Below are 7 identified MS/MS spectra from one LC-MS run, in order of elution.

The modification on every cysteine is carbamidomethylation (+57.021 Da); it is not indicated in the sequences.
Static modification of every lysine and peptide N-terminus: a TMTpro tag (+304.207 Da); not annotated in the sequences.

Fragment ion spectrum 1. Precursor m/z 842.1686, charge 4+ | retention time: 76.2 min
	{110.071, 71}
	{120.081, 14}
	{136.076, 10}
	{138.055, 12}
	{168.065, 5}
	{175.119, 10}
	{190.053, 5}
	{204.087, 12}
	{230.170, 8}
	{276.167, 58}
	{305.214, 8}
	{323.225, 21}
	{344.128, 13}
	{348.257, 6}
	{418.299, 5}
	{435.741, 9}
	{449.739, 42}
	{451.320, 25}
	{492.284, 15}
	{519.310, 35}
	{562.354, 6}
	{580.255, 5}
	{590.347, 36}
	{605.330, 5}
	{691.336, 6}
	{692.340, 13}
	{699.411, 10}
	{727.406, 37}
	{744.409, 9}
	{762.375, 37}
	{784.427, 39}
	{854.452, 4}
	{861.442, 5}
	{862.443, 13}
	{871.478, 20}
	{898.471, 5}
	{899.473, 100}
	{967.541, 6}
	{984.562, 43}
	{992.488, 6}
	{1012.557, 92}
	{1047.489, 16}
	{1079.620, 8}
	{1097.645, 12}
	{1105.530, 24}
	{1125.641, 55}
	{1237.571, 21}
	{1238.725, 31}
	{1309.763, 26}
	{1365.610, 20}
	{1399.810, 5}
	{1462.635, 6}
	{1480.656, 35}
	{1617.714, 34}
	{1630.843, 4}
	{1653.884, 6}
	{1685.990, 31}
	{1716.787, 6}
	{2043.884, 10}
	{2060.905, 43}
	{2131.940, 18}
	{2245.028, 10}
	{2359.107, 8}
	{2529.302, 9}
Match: VDAHGNILLAPMDVHNEMNEVAGSVGDTR [0.90]
Modifications: only the fixed ones
Chemical formula: C135[13C]7H230N40[15N]2O48S2
Species: Rattus norvegicus
Observed mass: 3364.645 Da
Order taken from the database: V1-D2, I7-E20, G23-G26
Labelled peaks:
	{110.071, 71} imm(H)
	{120.081, 14} unassigned
	{136.076, 10} unassigned
	{138.055, 12} unassigned
	{168.065, 5} unassigned
	{175.119, 10} y1
	{190.053, 5} unassigned
	{204.087, 12} unassigned
	{230.170, 8} unassigned
	{276.167, 58} y2
	{305.214, 8} whole tag
	{323.225, 21} unassigned
	{344.128, 13} int PMD
	{348.257, 6} unassigned
	{418.299, 5} unassigned
	{435.741, 9} unassigned
	{449.739, 42} b6²⁺
	{451.320, 25} unassigned
	{492.284, 15} unassigned
	{519.310, 35} b2
	{562.354, 6} a3
	{580.255, 5} int PMDVH
	{590.347, 36} b3
	{605.330, 5} unassigned
	{691.336, 6} y7
	{692.340, 13} unassigned
	{699.411, 10} a4
	{727.406, 37} b4
	{744.409, 9} unassigned
	{762.375, 37} y8
	{784.427, 39} b5
	{854.452, 4} unassigned
	{861.442, 5} y9
	{862.443, 13} unassigned
	{871.478, 20} unassigned
	{898.471, 5} b6
	{899.473, 100} unassigned
	{967.541, 6} unassigned
	{984.562, 43} unassigned
	{992.488, 6} b26³⁺
	{1012.557, 92} unassigned
	{1047.489, 16} unassigned
	{1079.620, 8} unassigned
	{1097.645, 12} unassigned
	{1105.530, 24} unassigned
	{1125.641, 55} unassigned
	{1237.571, 21} unassigned
	{1238.725, 31} unassigned
	{1309.763, 26} unassigned
	{1365.610, 20} unassigned
	{1399.810, 5} unassigned
	{1462.635, 6} unassigned
	{1480.656, 35} unassigned
	{1617.714, 34} unassigned
	{1630.843, 4} unassigned
	{1653.884, 6} unassigned
	{1685.990, 31} unassigned
	{1716.787, 6} unassigned
	{2043.884, 10} unassigned
	{2060.905, 43} unassigned
	{2131.940, 18} unassigned
	{2245.028, 10} unassigned
	{2359.107, 8} unassigned
	{2529.302, 9} unassigned

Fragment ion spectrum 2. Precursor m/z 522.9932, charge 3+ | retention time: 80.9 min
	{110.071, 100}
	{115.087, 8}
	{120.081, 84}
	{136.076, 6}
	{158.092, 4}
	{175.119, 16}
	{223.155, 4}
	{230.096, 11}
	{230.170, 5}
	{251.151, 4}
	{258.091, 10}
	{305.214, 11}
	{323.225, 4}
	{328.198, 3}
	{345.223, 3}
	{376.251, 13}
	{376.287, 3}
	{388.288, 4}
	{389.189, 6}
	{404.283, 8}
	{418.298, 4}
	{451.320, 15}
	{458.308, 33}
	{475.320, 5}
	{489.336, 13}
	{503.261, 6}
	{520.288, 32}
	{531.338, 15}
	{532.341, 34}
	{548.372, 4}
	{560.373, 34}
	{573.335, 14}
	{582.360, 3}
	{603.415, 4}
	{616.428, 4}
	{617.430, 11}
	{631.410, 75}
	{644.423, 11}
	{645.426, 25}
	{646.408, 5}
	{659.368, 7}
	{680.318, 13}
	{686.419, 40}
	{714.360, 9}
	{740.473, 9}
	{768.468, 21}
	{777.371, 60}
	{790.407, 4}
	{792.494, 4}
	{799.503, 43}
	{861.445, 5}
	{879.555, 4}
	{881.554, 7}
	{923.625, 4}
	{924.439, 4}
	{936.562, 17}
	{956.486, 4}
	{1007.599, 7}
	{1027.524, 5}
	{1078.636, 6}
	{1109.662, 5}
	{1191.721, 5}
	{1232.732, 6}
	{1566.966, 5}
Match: ALAAHLLDLGLR [0.99]
Modifications: only the fixed ones
Chemical formula: C65[13C]7H124N18[15N]2O18
Species: Rattus norvegicus
Observed mass: 1565.958 Da
Order taken from the database: G10-L11
Labelled peaks:
	{110.071, 100} imm(H)
	{115.087, 8} unassigned
	{120.081, 84} unassigned
	{136.076, 6} unassigned
	{158.092, 4} y1-NH3
	{175.119, 16} y1
	{223.155, 4} int HL-CO
	{230.096, 11} unassigned
	{230.170, 5} unassigned
	{251.151, 4} int HL
	{258.091, 10} unassigned
	{305.214, 11} whole tag
	{323.225, 4} unassigned
	{328.198, 3} y3-NH3
	{345.223, 3} y3
	{376.251, 13} b1
	{376.287, 3} unassigned
	{388.288, 4} unassigned
	{389.189, 6} unassigned
	{404.283, 8} unassigned
	{418.298, 4} unassigned
	{451.320, 15} unassigned
	{458.308, 33} y4
	{475.320, 5} unassigned
	{489.336, 13} b2
	{503.261, 6} unassigned
	{520.288, 32} unassigned
	{531.338, 15} unassigned
	{532.341, 34} unassigned
	{548.372, 4} unassigned
	{560.373, 34} b3
	{573.335, 14} y5
	{582.360, 3} unassigned
	{603.415, 4} a4
	{616.428, 4} unassigned
	{617.430, 11} unassigned
	{631.410, 75} b4
	{644.423, 11} unassigned
	{645.426, 25} unassigned
	{646.408, 5} unassigned
	{659.368, 7} unassigned
	{680.318, 13} unassigned
	{686.419, 40} y6
	{714.360, 9} unassigned
	{740.473, 9} a5
	{768.468, 21} b5
	{777.371, 60} unassigned
	{790.407, 4} unassigned
	{792.494, 4} unassigned
	{799.503, 43} y7
	{861.445, 5} unassigned
	{879.555, 4} unassigned
	{881.554, 7} b6
	{923.625, 4} unassigned
	{924.439, 4} unassigned
	{936.562, 17} y8
	{956.486, 4} unassigned
	{1007.599, 7} y9
	{1027.524, 5} unassigned
	{1078.636, 6} y10
	{1109.662, 5} b8
	{1191.721, 5} y11
	{1232.732, 6} unassigned
	{1566.966, 5} p
Further peaks fit a co-eluting peptide: VAGIFPCPTFR (3+), giving b2 475.320, y4 520.288, b3 532.341, b4 645.426, y5 680.318, y6 777.371, b5 792.494, y7 924.439

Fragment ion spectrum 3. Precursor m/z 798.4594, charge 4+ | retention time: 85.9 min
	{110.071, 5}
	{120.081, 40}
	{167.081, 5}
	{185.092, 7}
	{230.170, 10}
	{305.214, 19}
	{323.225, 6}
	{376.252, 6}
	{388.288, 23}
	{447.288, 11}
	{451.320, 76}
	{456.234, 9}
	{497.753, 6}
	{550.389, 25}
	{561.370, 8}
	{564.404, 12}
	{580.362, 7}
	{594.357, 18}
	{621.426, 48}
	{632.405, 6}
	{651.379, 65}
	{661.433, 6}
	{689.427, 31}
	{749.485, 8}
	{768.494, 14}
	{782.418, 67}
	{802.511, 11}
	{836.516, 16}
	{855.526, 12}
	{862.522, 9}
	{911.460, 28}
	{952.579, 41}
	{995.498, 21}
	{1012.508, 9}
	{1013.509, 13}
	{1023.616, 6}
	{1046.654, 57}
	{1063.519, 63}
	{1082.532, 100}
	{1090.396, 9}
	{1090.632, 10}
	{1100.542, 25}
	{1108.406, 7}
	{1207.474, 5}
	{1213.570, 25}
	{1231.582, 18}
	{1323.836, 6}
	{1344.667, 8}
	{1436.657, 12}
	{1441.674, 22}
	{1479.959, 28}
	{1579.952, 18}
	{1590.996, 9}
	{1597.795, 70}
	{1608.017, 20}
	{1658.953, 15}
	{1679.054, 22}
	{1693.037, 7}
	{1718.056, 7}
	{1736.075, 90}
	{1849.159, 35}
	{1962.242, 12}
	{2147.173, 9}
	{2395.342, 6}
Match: AAFGMETSMLLGAQKPLSQAVK [0.99]
Modifications: only the fixed ones
Chemical formula: C124[13C]21H243N29[15N]6O39S2
Observed mass: 3189.808 Da
Order taken from the database: S8-K15, P16-L17
Labelled peaks:
	{110.071, 5} unassigned
	{120.081, 40} imm(F)
	{167.081, 5} unassigned
	{185.092, 7} unassigned
	{230.170, 10} unassigned
	{305.214, 19} whole tag
	{323.225, 6} unassigned
	{376.252, 6} b1
	{388.288, 23} unassigned
	{447.288, 11} b2
	{451.320, 76} y1
	{456.234, 9} unassigned
	{497.753, 6} unassigned
	{550.389, 25} y2
	{561.370, 8} unassigned
	{564.404, 12} unassigned
	{580.362, 7} unassigned
	{594.357, 18} b3
	{621.426, 48} y3
	{632.405, 6} int AQK
	{651.379, 65} b4
	{661.433, 6} unassigned
	{689.427, 31} int GAQK
	{749.485, 8} y4
	{768.494, 14} unassigned
	{782.418, 67} b5
	{802.511, 11} unassigned
	{836.516, 16} y5
	{855.526, 12} unassigned
	{862.522, 9} unassigned
	{911.460, 28} b6
	{952.579, 41} unassigned
	{995.498, 21} unassigned
	{1012.508, 9} b7
	{1013.509, 13} unassigned
	{1023.616, 6} unassigned
	{1046.654, 57} y7
	{1063.519, 63} unassigned
	{1082.532, 100} unassigned
	{1090.396, 9} unassigned
	{1090.632, 10} unassigned
	{1100.542, 25} unassigned
	{1108.406, 7} unassigned
	{1207.474, 5} unassigned
	{1213.570, 25} unassigned
	{1231.582, 18} unassigned
	{1323.836, 6} unassigned
	{1344.667, 8} unassigned
	{1436.657, 12} unassigned
	{1441.674, 22} unassigned
	{1479.959, 28} unassigned
	{1579.952, 18} unassigned
	{1590.996, 9} unassigned
	{1597.795, 70} unassigned
	{1608.017, 20} unassigned
	{1658.953, 15} unassigned
	{1679.054, 22} unassigned
	{1693.037, 7} unassigned
	{1718.056, 7} y11-NH3
	{1736.075, 90} unassigned
	{1849.159, 35} unassigned
	{1962.242, 12} unassigned
	{2147.173, 9} unassigned
	{2395.342, 6} unassigned

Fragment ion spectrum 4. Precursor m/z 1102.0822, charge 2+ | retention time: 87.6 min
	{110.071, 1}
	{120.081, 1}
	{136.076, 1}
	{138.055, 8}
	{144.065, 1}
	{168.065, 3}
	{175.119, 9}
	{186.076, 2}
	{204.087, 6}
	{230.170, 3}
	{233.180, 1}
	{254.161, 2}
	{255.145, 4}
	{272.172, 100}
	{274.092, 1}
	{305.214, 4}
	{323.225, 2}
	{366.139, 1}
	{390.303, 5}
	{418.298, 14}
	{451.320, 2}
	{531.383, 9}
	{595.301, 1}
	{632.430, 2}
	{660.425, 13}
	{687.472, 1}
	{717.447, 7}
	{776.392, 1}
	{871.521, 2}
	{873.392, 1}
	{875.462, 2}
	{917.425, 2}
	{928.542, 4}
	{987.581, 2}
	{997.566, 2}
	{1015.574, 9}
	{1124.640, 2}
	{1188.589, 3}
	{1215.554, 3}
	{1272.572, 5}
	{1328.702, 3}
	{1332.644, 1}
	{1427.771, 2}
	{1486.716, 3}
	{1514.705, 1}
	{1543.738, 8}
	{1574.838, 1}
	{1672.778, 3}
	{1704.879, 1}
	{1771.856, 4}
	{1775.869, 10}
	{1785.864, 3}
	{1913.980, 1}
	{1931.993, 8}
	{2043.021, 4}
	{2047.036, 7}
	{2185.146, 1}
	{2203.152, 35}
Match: LLEGPGGSPSEVFEIDPR [0.99]
Modifications: only the fixed ones
Chemical formula: C92[13C]7H156N22[15N]2O32
Species: Rattus norvegicus
Observed mass: 2202.150 Da
Order taken from the database: P5-G6, P9-E11, E14-D16
Labelled peaks:
	{110.071, 1} unassigned
	{120.081, 1} imm(F)
	{136.076, 1} unassigned
	{138.055, 8} unassigned
	{144.065, 1} unassigned
	{168.065, 3} unassigned
	{175.119, 9} y1
	{186.076, 2} unassigned
	{204.087, 6} unassigned
	{230.170, 3} unassigned
	{233.180, 1} unassigned
	{254.161, 2} y2-H2O
	{255.145, 4} y2-NH3
	{272.172, 100} y2
	{274.092, 1} unassigned
	{305.214, 4} whole tag
	{323.225, 2} unassigned
	{366.139, 1} unassigned
	{390.303, 5} a1
	{418.298, 14} b1
	{451.320, 2} unassigned
	{531.383, 9} b2
	{595.301, 1} unassigned
	{632.430, 2} a3
	{660.425, 13} b3
	{687.472, 1} unassigned
	{717.447, 7} b4
	{776.392, 1} y6
	{871.521, 2} b6
	{873.392, 1} unassigned
	{875.462, 2} y7
	{917.425, 2} unassigned
	{928.542, 4} b7
	{987.581, 2} a8
	{997.566, 2} b8-H2O
	{1015.574, 9} b8
	{1124.640, 2} unassigned
	{1188.589, 3} y10
	{1215.554, 3} unassigned
	{1272.572, 5} unassigned
	{1328.702, 3} b11
	{1332.644, 1} y12
	{1427.771, 2} b12
	{1486.716, 3} y14
	{1514.705, 1} unassigned
	{1543.738, 8} y15
	{1574.838, 1} b13
	{1672.778, 3} y16
	{1704.879, 1} unassigned
	{1771.856, 4} unassigned
	{1775.869, 10} unassigned
	{1785.864, 3} y17
	{1913.980, 1} b16-H2O
	{1931.993, 8} b16
	{2043.021, 4} unassigned
	{2047.036, 7} unassigned
	{2185.146, 1} unassigned
	{2203.152, 35} p

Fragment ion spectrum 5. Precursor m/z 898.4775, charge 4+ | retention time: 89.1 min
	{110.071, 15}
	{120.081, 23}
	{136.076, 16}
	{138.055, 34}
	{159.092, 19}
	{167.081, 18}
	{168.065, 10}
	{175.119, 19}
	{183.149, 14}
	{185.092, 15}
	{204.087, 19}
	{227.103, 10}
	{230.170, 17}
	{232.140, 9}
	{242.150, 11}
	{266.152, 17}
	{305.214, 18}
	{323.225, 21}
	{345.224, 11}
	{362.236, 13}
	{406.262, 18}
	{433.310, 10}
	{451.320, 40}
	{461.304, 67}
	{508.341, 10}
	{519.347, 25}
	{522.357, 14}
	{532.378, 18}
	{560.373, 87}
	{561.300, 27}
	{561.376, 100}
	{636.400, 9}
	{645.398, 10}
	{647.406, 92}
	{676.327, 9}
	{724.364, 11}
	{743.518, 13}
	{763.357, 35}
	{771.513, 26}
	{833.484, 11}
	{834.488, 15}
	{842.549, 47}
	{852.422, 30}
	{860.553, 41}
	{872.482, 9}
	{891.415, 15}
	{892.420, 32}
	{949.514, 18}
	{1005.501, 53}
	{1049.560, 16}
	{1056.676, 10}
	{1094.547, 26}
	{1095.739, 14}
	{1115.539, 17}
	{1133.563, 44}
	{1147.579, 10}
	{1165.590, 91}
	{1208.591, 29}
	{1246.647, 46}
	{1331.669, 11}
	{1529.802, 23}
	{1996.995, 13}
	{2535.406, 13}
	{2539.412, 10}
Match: STCAQLENPSVETLPEPTFEPVPIQAK [0.90]
Modifications: only the fixed ones
Chemical formula: C147[13C]14H258N34[15N]4O51S
Species: Rattus norvegicus
Observed mass: 3589.881 Da
Order taken from the database: S1-A4, L6-E7, P9-E20, P21-V22, P23-Q25
Labelled peaks:
	{110.071, 15} unassigned
	{120.081, 23} imm(F)
	{136.076, 16} unassigned
	{138.055, 34} unassigned
	{159.092, 19} unassigned
	{167.081, 18} unassigned
	{168.065, 10} unassigned
	{175.119, 19} unassigned
	{183.149, 14} unassigned
	{185.092, 15} unassigned
	{204.087, 19} unassigned
	{227.103, 10} unassigned
	{230.170, 17} unassigned
	{232.140, 9} unassigned
	{242.150, 11} unassigned
	{266.152, 17} unassigned
	{305.214, 18} whole tag
	{323.225, 21} unassigned
	{345.224, 11} unassigned
	{362.236, 13} unassigned
	{406.262, 18} unassigned
	{433.310, 10} y1-H2O
	{451.320, 40} y1
	{461.304, 67} unassigned
	{508.341, 10} unassigned
	{519.347, 25} unassigned
	{522.357, 14} y2
	{532.378, 18} unassigned
	{560.373, 87} unassigned
	{561.300, 27} unassigned
	{561.376, 100} unassigned
	{636.400, 9} unassigned
	{645.398, 10} unassigned
	{647.406, 92} unassigned
	{676.327, 9} unassigned
	{724.364, 11} b4
	{743.518, 13} unassigned
	{763.357, 35} unassigned
	{771.513, 26} unassigned
	{833.484, 11} unassigned
	{834.488, 15} unassigned
	{842.549, 47} unassigned
	{852.422, 30} b5
	{860.553, 41} y5
	{872.482, 9} unassigned
	{891.415, 15} unassigned
	{892.420, 32} unassigned
	{949.514, 18} unassigned
	{1005.501, 53} unassigned
	{1049.560, 16} unassigned
	{1056.676, 10} y7
	{1094.547, 26} b7
	{1095.739, 14} unassigned
	{1115.539, 17} unassigned
	{1133.563, 44} unassigned
	{1147.579, 10} unassigned
	{1165.590, 91} unassigned
	{1208.591, 29} b8
	{1246.647, 46} unassigned
	{1331.669, 11} unassigned
	{1529.802, 23} unassigned
	{1996.995, 13} unassigned
	{2535.406, 13} unassigned
	{2539.412, 10} unassigned
Further peaks fit a co-eluting peptide: TLQWDTDPSVLQLQSDSELGR (3+), giving y1 175.119, y2 232.140, y3 345.224, b2 519.347, y5 561.300, b3 647.406, y6 676.327, y7 763.357, b4 833.484, y8 891.415, b6 1049.560

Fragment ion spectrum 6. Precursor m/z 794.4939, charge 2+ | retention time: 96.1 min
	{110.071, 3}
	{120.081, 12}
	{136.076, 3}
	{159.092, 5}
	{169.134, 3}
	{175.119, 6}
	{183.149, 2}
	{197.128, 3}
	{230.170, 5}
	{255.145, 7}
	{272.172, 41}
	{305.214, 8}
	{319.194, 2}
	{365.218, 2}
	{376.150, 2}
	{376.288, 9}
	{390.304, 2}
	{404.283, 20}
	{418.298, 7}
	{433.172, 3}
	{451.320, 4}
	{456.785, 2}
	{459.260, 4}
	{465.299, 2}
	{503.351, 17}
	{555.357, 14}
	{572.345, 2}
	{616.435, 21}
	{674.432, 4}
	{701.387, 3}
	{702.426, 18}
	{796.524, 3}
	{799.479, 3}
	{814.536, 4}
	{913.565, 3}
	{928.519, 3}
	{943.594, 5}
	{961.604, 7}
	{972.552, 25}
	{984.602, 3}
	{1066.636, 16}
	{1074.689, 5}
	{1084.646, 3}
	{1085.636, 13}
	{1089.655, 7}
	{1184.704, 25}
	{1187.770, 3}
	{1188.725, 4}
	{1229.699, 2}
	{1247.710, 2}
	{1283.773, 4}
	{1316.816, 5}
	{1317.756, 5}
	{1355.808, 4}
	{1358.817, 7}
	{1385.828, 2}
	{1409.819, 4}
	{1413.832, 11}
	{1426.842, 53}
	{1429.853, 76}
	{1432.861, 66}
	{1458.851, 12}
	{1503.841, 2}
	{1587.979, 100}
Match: VVLPTFILEPR [0.99]
Modifications: only the fixed ones
Chemical formula: C70[13C]7H127N15[15N]2O18
Species: Rattus norvegicus
Observed mass: 1586.973 Da
Order taken from the database: P4-T5
Labelled peaks:
	{110.071, 3} unassigned
	{120.081, 12} imm(F)
	{136.076, 3} unassigned
	{159.092, 5} unassigned
	{169.134, 3} unassigned
	{175.119, 6} y1
	{183.149, 2} unassigned
	{197.128, 3} unassigned
	{230.170, 5} unassigned
	{255.145, 7} y2-NH3
	{272.172, 41} y2
	{305.214, 8} whole tag
	{319.194, 2} unassigned
	{365.218, 2} unassigned
	{376.150, 2} unassigned
	{376.288, 9} a1
	{390.304, 2} unassigned
	{404.283, 20} b1
	{418.298, 7} unassigned
	{433.172, 3} unassigned
	{451.320, 4} unassigned
	{456.785, 2} unassigned
	{459.260, 4} int LPTF
	{465.299, 2} unassigned
	{503.351, 17} b2
	{555.357, 14} unassigned
	{572.345, 2} int PTFIL
	{616.435, 21} b3
	{674.432, 4} unassigned
	{701.387, 3} int PTFILE
	{702.426, 18} unassigned
	{796.524, 3} b5-H2O
	{799.479, 3} unassigned
	{814.536, 4} b5
	{913.565, 3} unassigned
	{928.519, 3} unassigned
	{943.594, 5} b6-H2O
	{961.604, 7} b6
	{972.552, 25} y8
	{984.602, 3} unassigned
	{1066.636, 16} unassigned
	{1074.689, 5} b7
	{1084.646, 3} unassigned
	{1085.636, 13} y9
	{1089.655, 7} unassigned
	{1184.704, 25} y10
	{1187.770, 3} b8
	{1188.725, 4} unassigned
	{1229.699, 2} unassigned
	{1247.710, 2} unassigned
	{1283.773, 4} unassigned
	{1316.816, 5} b9
	{1317.756, 5} unassigned
	{1355.808, 4} unassigned
	{1358.817, 7} unassigned
	{1385.828, 2} unassigned
	{1409.819, 4} unassigned
	{1413.832, 11} unassigned
	{1426.842, 53} unassigned
	{1429.853, 76} unassigned
	{1432.861, 66} unassigned
	{1458.851, 12} unassigned
	{1503.841, 2} unassigned
	{1587.979, 100} p

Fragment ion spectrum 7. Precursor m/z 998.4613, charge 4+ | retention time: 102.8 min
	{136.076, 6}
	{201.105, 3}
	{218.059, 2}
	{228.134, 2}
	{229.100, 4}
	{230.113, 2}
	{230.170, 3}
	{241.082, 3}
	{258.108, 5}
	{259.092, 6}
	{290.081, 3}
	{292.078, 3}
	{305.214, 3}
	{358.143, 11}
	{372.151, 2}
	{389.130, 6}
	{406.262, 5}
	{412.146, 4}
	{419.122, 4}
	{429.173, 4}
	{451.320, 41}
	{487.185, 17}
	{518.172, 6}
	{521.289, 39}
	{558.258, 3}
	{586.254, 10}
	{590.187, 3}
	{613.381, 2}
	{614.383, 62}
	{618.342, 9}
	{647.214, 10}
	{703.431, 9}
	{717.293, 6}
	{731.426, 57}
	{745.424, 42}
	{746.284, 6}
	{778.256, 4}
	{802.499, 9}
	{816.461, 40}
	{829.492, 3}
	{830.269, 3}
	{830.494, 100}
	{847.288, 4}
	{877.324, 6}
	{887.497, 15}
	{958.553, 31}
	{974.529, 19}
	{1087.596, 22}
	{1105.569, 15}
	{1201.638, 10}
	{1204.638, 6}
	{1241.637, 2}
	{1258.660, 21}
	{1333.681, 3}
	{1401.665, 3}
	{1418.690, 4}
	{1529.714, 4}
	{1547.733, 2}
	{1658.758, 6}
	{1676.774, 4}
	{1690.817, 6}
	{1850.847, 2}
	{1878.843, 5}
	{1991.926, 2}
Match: TDPLVQENGCEEYGIMCPMEEVMSAAMYK [0.99]
Modifications: only the fixed ones
Chemical formula: C157[13C]14H270N36[15N]4O56S6
Species: Rattus norvegicus
Observed mass: 3989.816 Da
Order taken from the database: Y13-M16, P18-E20
Labelled peaks:
	{136.076, 6} imm(Y)
	{201.105, 3} int PM-CO
	{218.059, 2} int GC
	{228.134, 2} int VQ
	{229.100, 4} int PM
	{230.113, 2} int SAA
	{230.170, 3} unassigned
	{241.082, 3} int EE-H2O
	{258.108, 5} int QE
	{259.092, 6} int EE
	{290.081, 3} int CE
	{292.078, 3} int MC
	{305.214, 3} whole tag
	{358.143, 11} int PME
	{372.151, 2} int QEN
	{389.130, 6} int MCP
	{406.262, 5} b1
	{412.146, 4} unassigned
	{419.122, 4} int CEE
	{429.173, 4} int QENG
	{451.320, 41} y1
	{487.185, 17} int PMEE
	{518.172, 6} int CPME
	{521.289, 39} b2
	{558.258, 3} unassigned
	{586.254, 10} int PMEEV
	{590.187, 3} unassigned
	{613.381, 2} unassigned
	{614.383, 62} y2
	{618.342, 9} b3
	{647.214, 10} unassigned
	{703.431, 9} a4
	{717.293, 6} int PMEEVM
	{731.426, 57} b4
	{745.424, 42} y3
	{746.284, 6} unassigned
	{778.256, 4} unassigned
	{802.499, 9} a5
	{816.461, 40} y4
	{829.492, 3} unassigned
	{830.269, 3} unassigned
	{830.494, 100} b5
	{847.288, 4} unassigned
	{877.324, 6} unassigned
	{887.497, 15} y5
	{958.553, 31} b6
	{974.529, 19} y6
	{1087.596, 22} b7
	{1105.569, 15} y7
	{1201.638, 10} b8
	{1204.638, 6} y8
	{1241.637, 2} b9-NH3
	{1258.660, 21} b9
	{1333.681, 3} y9
	{1401.665, 3} b10-NH3
	{1418.690, 4} b10
	{1529.714, 4} b11-H2O
	{1547.733, 2} b11
	{1658.758, 6} b12-H2O
	{1676.774, 4} b12
	{1690.817, 6} y12
	{1850.847, 2} y13
	{1878.843, 5} b14-H2O
	{1991.926, 2} b15-H2O

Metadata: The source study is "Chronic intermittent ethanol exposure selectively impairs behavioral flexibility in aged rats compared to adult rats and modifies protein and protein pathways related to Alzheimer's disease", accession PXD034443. Organism of origin: Rattus norvegicus. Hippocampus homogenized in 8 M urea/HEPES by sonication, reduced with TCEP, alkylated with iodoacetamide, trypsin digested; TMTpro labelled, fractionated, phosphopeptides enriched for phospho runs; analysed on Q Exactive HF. Conditions of this sample: material: hippocampus; time: young adult (8 weeks old at start); tmt mix: ethanol gavage and water gavage rats; fraction: 20. Digestion protease: trypsin. Measurements were performed with Q Exactive HF as the instrument.